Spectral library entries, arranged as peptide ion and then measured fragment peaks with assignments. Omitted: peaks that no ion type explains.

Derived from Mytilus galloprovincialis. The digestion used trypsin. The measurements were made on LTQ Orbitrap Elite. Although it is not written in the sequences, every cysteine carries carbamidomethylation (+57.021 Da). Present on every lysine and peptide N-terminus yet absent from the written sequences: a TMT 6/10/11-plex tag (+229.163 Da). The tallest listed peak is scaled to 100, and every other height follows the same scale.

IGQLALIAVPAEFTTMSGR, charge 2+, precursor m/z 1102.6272
230.172|100 intact tag
528.337|73 b3
825.546|50 b6
712.461|45 b5
1009.665|36 b8
315.261|36 a1
641.422|33 b4
298.141|29 internal-PAE
343.256|28 b1
938.626|26 b7
500.344|26 a3
1266.614|25 y12
613.429|25 a4
1096.513|24 y10
799.380|21 y7
1379.708|20 y13
400.278|16 b2
298.214|11 internal-LAL
175.120|11 y1
928.426|8 y8
Confidence: near certain, 99%

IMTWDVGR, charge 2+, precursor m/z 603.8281
230.170|100 intact tag
331.208|50 y3
175.119|31 y1
876.448|27 b5
575.342|18 b3
315.258|18 a1
158.092|17 y1-NH3
343.254|16 b1
474.295|15 b2
215.114|13 y2-NH3
864.401|12 y7
403.161|12 internal-TWD
534.199|10 internal-MTWD
314.182|7 y3-NH3
632.312|7 y5
112.086|6 R-NH3 immonium
733.365|6 y6
446.233|5 y4
557.329|5 b3-H2O
429.207|4 y4-NH3
Confidence: near certain, 99%

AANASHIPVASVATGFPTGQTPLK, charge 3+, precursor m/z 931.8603
644.356|100 b5
781.415|88 b6
586.411|79 y3
894.498|59 b7
110.071|52 H immonium
753.420|32 a6
230.170|29 intact tag
376.275|28 y1
687.458|25 y4
1070.640|24 y8
557.327|20 b4
391.211|19 b6^2
763.406|19 b6-H2O
197.129|19 internal-PV
626.344|18 b5-H2O
355.197|18 internal-PVAS
872.536|16 y6
169.133|15 internal-PV-CO
447.752|14 b7^2
268.166|13 internal-PVA
486.288|13 b3
973.585|9 y7
616.359|9 a5
382.206|9 b6-H2O^2
866.499|7 a7
171.113|7 internal-VA
199.108|6 internal-PT
489.359|6 y2
529.330|6 a4
955.576|6 y7-H2O
Confidence: near certain, 99%

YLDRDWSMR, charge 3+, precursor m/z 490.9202
230.172|100 intact tag
175.120|40 y1
136.076|35 Y immonium
393.236|31 b1
579.274|25 y4
393.194|20 y3
621.347|15 b3
694.302|15 y5
158.093|11 y1-NH3
365.241|11 a1
948.402|11 y7-NH3
425.706|9 y6^2
1061.490|9 y8-NH3
112.087|9 R-NH3 immonium
446.743|8 b5^2
506.320|7 b2
306.161|7 y2
289.135|7 y2-NH3
875.452|7 b5-NH3
104.053|6 M immonium
539.760|6 y8^2
376.166|5 y3-NH3
Confidence: near certain, 99%